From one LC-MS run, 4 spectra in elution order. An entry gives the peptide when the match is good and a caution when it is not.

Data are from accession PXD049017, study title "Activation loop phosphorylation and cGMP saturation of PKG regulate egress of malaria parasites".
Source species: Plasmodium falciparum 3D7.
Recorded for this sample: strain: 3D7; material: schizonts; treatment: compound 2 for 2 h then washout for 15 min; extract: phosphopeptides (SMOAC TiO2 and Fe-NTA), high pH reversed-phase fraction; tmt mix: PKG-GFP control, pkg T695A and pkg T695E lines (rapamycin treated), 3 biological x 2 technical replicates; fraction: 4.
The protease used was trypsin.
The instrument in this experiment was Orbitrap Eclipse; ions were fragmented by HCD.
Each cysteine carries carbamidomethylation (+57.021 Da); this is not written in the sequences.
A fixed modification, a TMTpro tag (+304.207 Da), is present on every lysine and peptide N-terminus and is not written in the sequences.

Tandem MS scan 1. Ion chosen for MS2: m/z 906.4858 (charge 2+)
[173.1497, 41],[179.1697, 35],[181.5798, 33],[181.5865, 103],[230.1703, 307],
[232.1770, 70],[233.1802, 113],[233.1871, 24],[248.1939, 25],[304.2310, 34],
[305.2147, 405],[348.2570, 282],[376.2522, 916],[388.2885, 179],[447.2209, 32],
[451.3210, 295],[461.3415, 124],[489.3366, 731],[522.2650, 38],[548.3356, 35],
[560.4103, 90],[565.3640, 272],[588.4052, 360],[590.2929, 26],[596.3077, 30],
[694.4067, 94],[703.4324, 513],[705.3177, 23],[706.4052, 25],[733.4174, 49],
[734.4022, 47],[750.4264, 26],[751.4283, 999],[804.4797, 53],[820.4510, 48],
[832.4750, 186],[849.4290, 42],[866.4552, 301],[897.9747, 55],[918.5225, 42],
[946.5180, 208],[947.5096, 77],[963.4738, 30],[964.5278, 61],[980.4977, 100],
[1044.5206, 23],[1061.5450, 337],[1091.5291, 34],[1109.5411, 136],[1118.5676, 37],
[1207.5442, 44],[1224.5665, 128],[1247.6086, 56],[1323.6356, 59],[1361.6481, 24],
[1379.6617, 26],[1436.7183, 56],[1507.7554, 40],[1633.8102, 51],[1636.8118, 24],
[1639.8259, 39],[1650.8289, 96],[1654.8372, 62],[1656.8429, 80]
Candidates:
1. ALVDENN(deam)GENK (prob. 99%)
Modifications: deamidation on N7
Molecular formula: C64[13C]14H128N16[15N]4O28
Calculated monoisotopic mass: 1810.9558 Da
Protein match: Cell division cycle protein 48 homologue, putative (PF3D7_0619400, C6KT34)
Neutral mass: 1810.957 Da
Peak labels:
[173.1497, 41] <unassigned>,[179.1697, 35] <unassigned>,[181.5798, 33] <unassigned>,[181.5865, 103] <unassigned>,[230.1703, 307] <unassigned>,
[232.1770, 70] <unassigned>,[233.1802, 113] <unassigned>,[233.1871, 24] <unassigned>,[248.1939, 25] <unassigned>,[304.2310, 34] <unassigned>,
[305.2147, 405] <intact tag>,[348.2570, 282] <a1>,[376.2522, 916] <b1>,[388.2885, 179] <unassigned>,[447.2209, 32] <unassigned>,
[451.3210, 295] <y1>,[461.3415, 124] <a2>,[489.3366, 731] <b2>,[522.2650, 38] <unassigned>,[548.3356, 35] <y2-NH3>,
[560.4103, 90] <a3>,[565.3640, 272] <y2>,[588.4052, 360] <b3>,[590.2929, 26] <unassigned>,[596.3077, 30] <unassigned>,
[694.4067, 94] <y3>,[703.4324, 513] <b4>,[705.3177, 23] <unassigned>,[706.4052, 25] <unassigned>,[733.4174, 49] <y4-H2O>,
[734.4022, 47] <y4-NH3>,[750.4264, 26] <unassigned>,[751.4283, 999] <y4>,[804.4797, 53] <a5>,[820.4510, 48] <unassigned>,
[832.4750, 186] <b5>,[849.4290, 42] <y5-NH3>,[866.4552, 301] <y5>,[897.9747, 55] <precursor-NH3++>,[918.5225, 42] <a6>,
[946.5180, 208] <b6>,[947.5096, 77] <unassigned>,[963.4738, 30] <y6-NH3>,[964.5278, 61] <unassigned>,[980.4977, 100] <y6>,
[1044.5206, 23] <b7-NH3>,[1061.5450, 337] <b7>,[1091.5291, 34] <y7-H2O>,[1109.5411, 136] <y7>,[1118.5676, 37] <b8>,
[1207.5442, 44] <y8-NH3>,[1224.5665, 128] <y8>,[1247.6086, 56] <b9>,[1323.6356, 59] <y9>,[1361.6481, 24] <b10>,
[1379.6617, 26] <unassigned>,[1436.7183, 56] <y10>,[1507.7554, 40] <unassigned>,[1633.8102, 51] <unassigned>,[1636.8118, 24] <unassigned>,
[1639.8259, 39] <unassigned>,[1650.8289, 96] <unassigned>,[1654.8372, 62] <unassigned>,[1656.8429, 80] <unassigned>

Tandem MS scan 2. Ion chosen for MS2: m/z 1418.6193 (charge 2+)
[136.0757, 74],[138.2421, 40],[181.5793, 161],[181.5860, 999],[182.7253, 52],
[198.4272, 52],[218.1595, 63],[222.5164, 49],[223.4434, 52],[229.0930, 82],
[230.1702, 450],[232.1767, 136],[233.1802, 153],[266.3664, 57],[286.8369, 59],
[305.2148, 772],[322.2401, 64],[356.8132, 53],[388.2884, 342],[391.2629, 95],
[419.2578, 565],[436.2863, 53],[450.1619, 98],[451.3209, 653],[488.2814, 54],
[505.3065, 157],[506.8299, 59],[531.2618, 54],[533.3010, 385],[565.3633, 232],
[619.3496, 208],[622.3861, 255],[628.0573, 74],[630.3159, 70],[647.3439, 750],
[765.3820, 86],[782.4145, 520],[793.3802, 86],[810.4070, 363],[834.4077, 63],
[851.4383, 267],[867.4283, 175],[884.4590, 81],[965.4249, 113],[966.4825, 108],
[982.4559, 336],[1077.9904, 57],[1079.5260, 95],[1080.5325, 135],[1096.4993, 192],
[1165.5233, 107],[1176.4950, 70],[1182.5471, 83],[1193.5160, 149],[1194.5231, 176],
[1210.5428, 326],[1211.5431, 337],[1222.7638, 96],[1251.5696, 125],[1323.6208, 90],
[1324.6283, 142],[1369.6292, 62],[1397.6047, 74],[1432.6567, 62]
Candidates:
1. NNNYGDNNIYGDNNS(ph)CGNK with an M+1 precursor (prob. 99%)
Modifications: phosphorylation on S15
Molecular formula: C100[13C]14H174N31[15N]4O45PS
Calculated monoisotopic mass: 2834.2212 Da
Protein match: Uncharacterized protein (PF3D7_1223500, A0A144A125)
Neutral mass: 2835.224 Da (M+1 peak)
Peak labels:
[136.0757, 74] <immonium Y>,[138.2421, 40] <unassigned>,[181.5793, 161] <unassigned>,[181.5860, 999] <unassigned>,[182.7253, 52] <unassigned>,
[198.4272, 52] <unassigned>,[218.1595, 63] <unassigned>,[222.5164, 49] <unassigned>,[223.4434, 52] <unassigned>,[229.0930, 82] <NN internal>,
[230.1702, 450] <unassigned>,[232.1767, 136] <unassigned>,[233.1802, 153] <unassigned>,[266.3664, 57] <unassigned>,[286.8369, 59] <unassigned>,
[305.2148, 772] <intact tag>,[322.2401, 64] <unassigned>,[356.8132, 53] <unassigned>,[388.2884, 342] <unassigned>,[391.2629, 95] <a1>,
[419.2578, 565] <b1>,[436.2863, 53] <unassigned>,[450.1619, 98] <NYGD internal>,[451.3209, 653] <y1>,[488.2814, 54] <unassigned>,
[505.3065, 157] <a2>,[506.8299, 59] <unassigned>,[531.2618, 54] <unassigned>,[533.3010, 385] <b2>,[565.3633, 232] <y2>,
[619.3496, 208] <a3>,[622.3861, 255] <y3>,[628.0573, 74] <unassigned>,[630.3159, 70] <b3-NH3>,[647.3439, 750] <b3>,
[765.3820, 86] <y4-NH3>,[782.4145, 520] <y4>,[793.3802, 86] <b4-NH3>,[810.4070, 363] <b4>,[834.4077, 63] <unassigned>,
[851.4383, 267] <y5-H3PO4>,[867.4283, 175] <b5>,[884.4590, 81] <unassigned>,[965.4249, 113] <b6-NH3>,[966.4825, 108] <unassigned>,
[982.4559, 336] <b6>,[1077.9904, 57] <unassigned>,[1079.5260, 95] <y7-H3PO4>,[1080.5325, 135] <y7-H3PO4 13C>,[1096.4993, 192] <b7>,
[1165.5233, 107] <unassigned>,[1176.4950, 70] <unassigned>,[1182.5471, 83] <a8>,[1193.5160, 149] <b8-NH3>,[1194.5231, 176] <b8-NH3 13C>,
[1210.5428, 326] <b8>,[1211.5431, 337] <b8 13C>,[1222.7638, 96] <unassigned>,[1251.5696, 125] <y9-H3PO4>,[1323.6208, 90] <b9>,
[1324.6283, 142] <b9 13C>,[1369.6292, 62] <unassigned>,[1397.6047, 74] <unassigned>,[1432.6567, 62] <unassigned>

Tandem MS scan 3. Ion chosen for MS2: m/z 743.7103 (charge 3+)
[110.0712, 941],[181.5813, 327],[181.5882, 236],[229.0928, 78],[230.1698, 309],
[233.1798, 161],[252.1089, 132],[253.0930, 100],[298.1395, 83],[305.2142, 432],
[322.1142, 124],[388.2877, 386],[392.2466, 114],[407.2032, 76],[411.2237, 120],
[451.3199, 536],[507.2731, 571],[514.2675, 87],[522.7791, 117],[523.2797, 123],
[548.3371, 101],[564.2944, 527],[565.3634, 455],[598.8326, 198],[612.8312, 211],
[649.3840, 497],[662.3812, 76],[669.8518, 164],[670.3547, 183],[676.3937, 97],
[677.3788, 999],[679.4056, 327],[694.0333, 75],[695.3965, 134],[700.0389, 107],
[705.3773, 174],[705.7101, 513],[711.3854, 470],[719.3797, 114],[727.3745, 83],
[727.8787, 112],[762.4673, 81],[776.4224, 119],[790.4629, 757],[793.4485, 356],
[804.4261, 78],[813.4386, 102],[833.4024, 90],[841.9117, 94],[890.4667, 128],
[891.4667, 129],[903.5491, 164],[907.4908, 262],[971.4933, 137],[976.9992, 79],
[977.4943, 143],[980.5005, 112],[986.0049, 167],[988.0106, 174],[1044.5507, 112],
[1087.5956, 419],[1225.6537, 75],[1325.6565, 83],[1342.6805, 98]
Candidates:
1. SN(deam)GILLS(ph)DHNNNNK (prob. 90%)
Modifications: deamidation on N2 and phosphorylation on S7
Molecular formula: C78[13C]14H152N23[15N]4O34P
Calculated monoisotopic mass: 2228.1084 Da
Protein match: N-alpha-acetyltransferase 15, NatA auxiliary subunit, putative (PF3D7_1244100, Q8I4Y9)
Neutral mass: 2228.109 Da
Peak labels:
[110.0712, 941] <immonium H>,[181.5813, 327] <unassigned>,[181.5882, 236] <unassigned>,[229.0928, 78] <NN internal>,[230.1698, 309] <unassigned>,
[233.1798, 161] <unassigned>,[252.1089, 132] <HN internal>,[253.0930, 100] <DH internal>,[298.1395, 83] <unassigned>,[305.2142, 432] <intact tag>,
[322.1142, 124] <unassigned>,[388.2877, 386] <unassigned>,[392.2466, 114] <b1>,[407.2032, 76] <unassigned>,[411.2237, 120] <unassigned>,
[451.3199, 536] <y1>,[507.2731, 571] <b2>,[514.2675, 87] <y6-NH3++>,[522.7791, 117] <y6++>,[523.2797, 123] <y6++ 13C>,
[548.3371, 101] <y2-NH3>,[564.2944, 527] <b3>,[565.3634, 455] <y2>,[598.8326, 198] <unassigned>,[612.8312, 211] <b9-H3PO4++>,
[649.3840, 497] <a4>,[662.3812, 76] <y3-NH3>,[669.8518, 164] <b10-H3PO4++>,[670.3547, 183] <b10-H3PO4++ 13C>,[676.3937, 97] <unassigned>,
[677.3788, 999] <b4>,[679.4056, 327] <y3>,[694.0333, 75] <unassigned>,[695.3965, 134] <unassigned>,[700.0389, 107] <unassigned>,
[705.3773, 174] <unassigned>,[705.7101, 513] <unassigned>,[711.3854, 470] <unassigned>,[719.3797, 114] <unassigned>,[727.3745, 83] <unassigned>,
[727.8787, 112] <unassigned>,[762.4673, 81] <a5>,[776.4224, 119] <y4-NH3>,[790.4629, 757] <b5>,[793.4485, 356] <y4>,
[804.4261, 78] <unassigned>,[813.4386, 102] <unassigned>,[833.4024, 90] <unassigned>,[841.9117, 94] <unassigned>,[890.4667, 128] <y5-NH3>,
[891.4667, 129] <y5-NH3 13C>,[903.5491, 164] <b6>,[907.4908, 262] <y5>,[971.4933, 137] <unassigned>,[976.9992, 79] <unassigned>,
[977.4943, 143] <unassigned>,[980.5005, 112] <unassigned>,[986.0049, 167] <unassigned>,[988.0106, 174] <unassigned>,[1044.5507, 112] <y6>,
[1087.5956, 419] <b8-H3PO4>,[1225.6537, 75] <unassigned>,[1325.6565, 83] <unassigned>,[1342.6805, 98] <unassigned>

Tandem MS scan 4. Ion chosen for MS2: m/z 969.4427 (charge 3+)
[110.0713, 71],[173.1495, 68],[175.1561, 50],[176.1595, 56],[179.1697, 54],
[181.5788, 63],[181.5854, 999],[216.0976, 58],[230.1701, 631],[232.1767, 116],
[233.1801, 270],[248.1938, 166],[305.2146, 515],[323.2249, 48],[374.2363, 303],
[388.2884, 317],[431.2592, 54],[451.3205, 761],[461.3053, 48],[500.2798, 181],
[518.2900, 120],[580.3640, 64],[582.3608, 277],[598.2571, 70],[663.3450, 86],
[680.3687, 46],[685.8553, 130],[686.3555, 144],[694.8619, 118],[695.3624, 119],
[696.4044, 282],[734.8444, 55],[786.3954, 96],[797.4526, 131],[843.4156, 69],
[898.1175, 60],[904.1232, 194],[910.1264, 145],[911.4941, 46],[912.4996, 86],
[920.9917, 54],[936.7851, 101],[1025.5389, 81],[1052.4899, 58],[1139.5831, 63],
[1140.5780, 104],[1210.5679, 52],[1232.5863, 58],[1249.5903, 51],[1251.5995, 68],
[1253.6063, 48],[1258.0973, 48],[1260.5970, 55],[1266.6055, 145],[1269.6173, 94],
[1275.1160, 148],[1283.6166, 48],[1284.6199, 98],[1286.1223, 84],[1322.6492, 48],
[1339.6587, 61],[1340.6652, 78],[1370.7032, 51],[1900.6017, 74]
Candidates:
1. S(ph)GSY(ph)KCDAENNNTNMK with an M+1 precursor (prob. 60%)
2. S(ph)GS(ph)YKCDAENNNTNMK with an M+1 precursor (prob. 35%)
Protein match: Uncharacterized protein (PF3D7_0606000, C6KSQ8)
Neutral mass: 2905.306 Da (M+1 peak)
Peak labels (top candidate):
[110.0713, 71] <unassigned>,[173.1495, 68] <unassigned>,[175.1561, 50] <unassigned>,[176.1595, 56] <unassigned>,[179.1697, 54] <unassigned>,
[181.5788, 63] <unassigned>,[181.5854, 999] <unassigned>,[216.0976, 58] <unassigned>,[230.1701, 631] <unassigned>,[232.1767, 116] <unassigned>,
[233.1801, 270] <unassigned>,[248.1938, 166] <unassigned>,[305.2146, 515] <intact tag>,[323.2249, 48] <unassigned>,[374.2363, 303] <unassigned>,
[388.2884, 317] <unassigned>,[431.2592, 54] <b2-H3PO4>,[451.3205, 761] <y1>,[461.3053, 48] <unassigned>,[500.2798, 181] <unassigned>,
[518.2900, 120] <b3-H3PO4>,[580.3640, 64] <unassigned>,[582.3608, 277] <y2>,[598.2571, 70] <b3-H2O>,[663.3450, 86] <unassigned>,
[680.3687, 46] <unassigned>,[685.8553, 130] <unassigned>,[686.3555, 144] <unassigned>,[694.8619, 118] <unassigned>,[695.3624, 119] <unassigned>,
[696.4044, 282] <y3>,[734.8444, 55] <b7-H3PO4++>,[786.3954, 96] <unassigned>,[797.4526, 131] <y4>,[843.4156, 69] <unassigned>,
[898.1175, 60] <unassigned>,[904.1232, 194] <unassigned>,[910.1264, 145] <unassigned>,[911.4941, 46] <y5>,[912.4996, 86] <y5 13C>,
[920.9917, 54] <unassigned>,[936.7851, 101] <unassigned>,[1025.5389, 81] <y6>,[1052.4899, 58] <unassigned>,[1139.5831, 63] <y7>,
[1140.5780, 104] <y7 13C>,[1210.5679, 52] <unassigned>,[1232.5863, 58] <unassigned>,[1249.5903, 51] <unassigned>,[1251.5995, 68] <y8-NH3>,
[1253.6063, 48] <unassigned>,[1258.0973, 48] <unassigned>,[1260.5970, 55] <unassigned>,[1266.6055, 145] <unassigned>,[1269.6173, 94] <unassigned>,
[1275.1160, 148] <unassigned>,[1283.6166, 48] <unassigned>,[1284.6199, 98] <unassigned>,[1286.1223, 84] <unassigned>,[1322.6492, 48] <unassigned>,
[1339.6587, 61] <y9>,[1340.6652, 78] <y9 13C>,[1370.7032, 51] <unassigned>,[1900.6017, 74] <unassigned>